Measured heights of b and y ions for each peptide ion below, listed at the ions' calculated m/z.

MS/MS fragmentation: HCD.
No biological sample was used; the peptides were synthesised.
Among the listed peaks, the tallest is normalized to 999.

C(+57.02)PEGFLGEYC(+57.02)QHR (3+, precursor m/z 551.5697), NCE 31
175.119 999 y(1)
258.091 25 b(2)
300.637 122 y(4)(2+)
312.178 179 y(2)
387.133 239 b(3)
444.155 37 b(4)
446.690 169 y(6)(2+)
475.201 133 y(7)(2+)
531.743 390 y(8)(2+)
591.223 240 b(5)
600.267 729 y(4)
605.277 271 y(9)(2+)
633.788 221 y(10)(2+)
698.309 595 y(11)(2+)
704.307 26 b(6)
761.329 133 b(7)
763.330 465 y(5)
892.373 25 y(6)
949.394 599 y(7)
1062.479 201 y(8)

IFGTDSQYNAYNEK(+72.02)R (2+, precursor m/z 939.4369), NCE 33
175.119 318 y(1)
261.160 312 b(2)
318.181 128 b(3)
375.235 403 y(2)
504.278 158 y(3)
534.256 84 b(5)
618.321 419 y(4)
629.297 31 y(9)(2+)
749.346 62 b(7)
781.384 551 y(5)
852.421 468 y(6)
966.464 904 y(7)
1097.490 46 b(10)
1129.527 999 y(8)
1257.586 294 y(9)
1344.618 527 y(10)
1459.645 321 y(11)
1560.693 78 y(12)
1617.714 525 y(13)

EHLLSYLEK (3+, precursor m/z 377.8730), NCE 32
147.113 666 y(1)
195.123 117 y(3)(2+)
247.142 2 b(4)(2+)
267.109 581 b(2)
276.155 504 y(2)
276.655 150 y(4)(2+)
290.658 27 b(5)(2+)
320.171 23 y(5)(2+)
372.190 3 b(6)(2+)
380.193 841 b(3)
389.239 999 y(3)
433.255 12 y(7)(2+)
493.277 264 b(4)
501.785 2 y(8)(2+)
552.303 368 y(4)
580.309 209 b(5)
639.335 228 y(5)
743.372 61 b(6)
752.419 6 y(6)
856.456 1 b(7)

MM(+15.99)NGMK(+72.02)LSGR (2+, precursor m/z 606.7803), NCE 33
175.119 82 y(1)
232.140 113 y(2)
279.083 162 b(2)
316.690 8 y(5)(2+)
319.172 257 y(3)
382.210 9 y(6)(2+)
393.126 29 b(3)
410.721 6 y(7)(2+)
432.257 260 y(4)
450.148 54 b(4)
467.742 7 y(8)(2+)
541.260 27 y(9)(2+)
581.188 14 b(5)
632.373 286 y(5)
763.413 138 y(6)
781.304 6 b(6)
820.435 375 y(7)
934.477 999 y(8)
1081.513 63 y(9)

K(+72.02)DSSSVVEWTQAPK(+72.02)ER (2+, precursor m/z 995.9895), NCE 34
175.119 440 y(1)
304.162 69 y(2)
316.150 502 b(2)
403.182 336 b(3)
601.330 775 y(4)
672.367 325 y(5)
800.426 246 y(6)
901.474 619 y(7)
1087.553 698 y(8)
1216.596 999 y(9)
1315.664 860 y(10)
1414.733 218 y(11)
1501.765 131 y(12)
1675.829 104 y(14)

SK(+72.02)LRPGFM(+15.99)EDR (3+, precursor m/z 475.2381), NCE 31
175.119 702 y(1)
201.123 65 b(3)(2+)
210.098 2 y(3)(2+)
279.174 87 b(4)(2+)
283.616 11 y(4)(2+)
288.155 218 b(2)
290.146 159 y(2)
327.700 13 b(5)(2+)
356.211 20 b(6)(2+)
401.239 14 b(3)
419.188 62 y(3)
429.745 4 b(7)(2+)
434.187 82 y(7)(2+)
512.237 212 y(8)(2+)
557.341 84 b(4)
566.224 49 y(4)
568.779 999 y(9)(2+)
668.838 83 y(10)(2+)
711.415 62 b(6)
713.292 10 y(5)
770.314 58 y(6)
858.483 22 b(7)
867.367 97 y(7)

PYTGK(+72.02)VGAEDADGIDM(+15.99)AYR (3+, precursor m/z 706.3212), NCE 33
175.119 375 y(1)
261.123 98 b(2)
310.158 79 b(5)(2+)
336.145 40 y(5)(2+)
338.182 221 y(2)
362.171 131 b(3)
388.203 153 b(7)(2+)
392.687 33 y(6)(2+)
409.219 197 y(3)
419.193 78 b(4)
423.721 43 b(8)(2+)
556.255 252 y(4)
619.309 585 b(5)
671.282 999 y(5)
718.377 421 b(6)
775.398 177 b(7)
784.366 107 y(6)
841.387 398 y(7)
846.436 190 b(8)
956.414 397 y(8)
975.478 76 b(9)
1027.451 145 y(9)
1090.505 223 b(10)
1142.478 88 y(10)
1333.591 50 b(13)

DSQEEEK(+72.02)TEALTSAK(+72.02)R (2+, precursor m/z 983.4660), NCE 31
175.119 999 y(1)
203.066 382 b(2)
331.125 297 b(3)
375.235 279 y(2)
446.272 534 y(3)
533.304 411 y(4)
589.210 90 b(5)
634.352 785 y(5)
747.436 922 y(6)
818.473 473 y(7)
882.437 747 y(14)(2+)
947.516 676 y(8)
1019.416 234 b(8)
1048.563 547 y(9)
1248.679 146 y(10)
1377.722 315 y(11)
1433.628 160 b(12)
1506.765 236 y(12)

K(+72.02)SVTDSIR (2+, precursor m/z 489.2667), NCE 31
175.119 268 y(1)
288.155 352 b(2)
288.203 29 y(2)
345.669 3 b(6)(2+)
375.235 232 y(3)
387.224 166 b(3)
389.209 4 y(7)(2+)
490.262 332 y(4)
591.310 688 y(5)
603.298 29 b(5)
690.330 5 b(6)
690.378 874 y(6)
777.410 999 y(7)

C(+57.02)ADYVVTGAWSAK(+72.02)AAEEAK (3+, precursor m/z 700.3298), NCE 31
147.113 937 y(1)
218.150 481 y(2)
347.102 19 b(3)
347.193 324 y(3)
409.716 190 y(7)(2+)
445.235 180 y(8)(2+)
476.235 406 y(4)
488.751 82 y(9)(2+)
547.272 413 y(5)
581.791 35 y(10)(2+)
618.309 999 y(6)
696.344 170 y(13)(2+)
708.302 18 b(6)
776.859 45 b(14)(2+)
795.412 57 y(15)(2+)
818.425 396 y(7)
866.371 91 b(8)
889.463 598 y(8)
976.495 863 y(9)
1162.574 140 y(10)
1233.611 20 y(11)
1281.557 52 b(12)
1290.632 90 y(12)
1391.680 51 y(13)

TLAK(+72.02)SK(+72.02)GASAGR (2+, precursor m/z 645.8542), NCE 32
175.119 214 y(1)
215.139 596 b(2)
232.140 83 y(2)
286.176 139 b(3)
359.696 10 y(7)(2+)
390.210 188 y(4)
403.212 23 y(8)(2+)
461.247 89 y(5)
486.292 65 b(4)
494.769 12 b(9)(2+)
503.270 180 y(9)(2+)
518.268 449 y(6)
530.288 24 b(10)(2+)
538.788 91 y(10)(2+)
573.324 42 b(5)
595.330 14 y(11)(2+)
718.384 231 y(7)
773.440 4 b(6)
805.416 999 y(8)
830.462 3 b(7)
901.499 4 b(8)
988.531 19 b(9)
1005.532 269 y(9)
1059.568 13 b(10)
1076.569 492 y(10)
1189.654 3 y(11)

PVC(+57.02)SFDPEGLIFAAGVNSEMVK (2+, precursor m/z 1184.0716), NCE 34
147.113 247 y(1)
197.128 680 b(2)
246.181 101 y(2)
357.159 952 b(3)
377.222 205 y(3)
444.191 282 b(4)
506.264 94 y(4)
593.296 278 y(5)
706.286 999 b(6)
707.339 429 y(6)
806.408 174 y(7)
863.429 485 y(8)
932.382 71 b(8)
934.466 558 y(9)
989.403 130 b(9)
1005.503 454 y(10)
1102.487 142 b(10)
1152.572 733 y(11)
1215.571 137 b(11)
1265.656 288 y(12)
1378.740 155 y(13)
1435.761 275 y(14)
1661.857 691 y(16)

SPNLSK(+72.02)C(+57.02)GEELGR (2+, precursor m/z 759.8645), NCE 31
175.119 748 y(1)
185.092 829 b(2)
232.140 484 y(2)
299.135 999 b(3)
345.224 326 y(3)
350.187 6 b(6)(2+)
412.219 896 b(4)
458.713 97 b(8)(2+)
474.267 335 y(4)
499.251 235 b(5)
510.743 78 y(8)(2+)
603.310 105 y(5)
644.298 69 b(11)(2+)
660.331 683 y(6)
672.809 15 b(12)(2+)
699.367 161 b(6)
716.348 10 y(12)(2+)
916.419 31 b(8)
1020.478 38 y(8)
1045.462 10 b(9)
1107.510 7 y(9)
1174.505 70 b(10)
1344.610 6 b(12)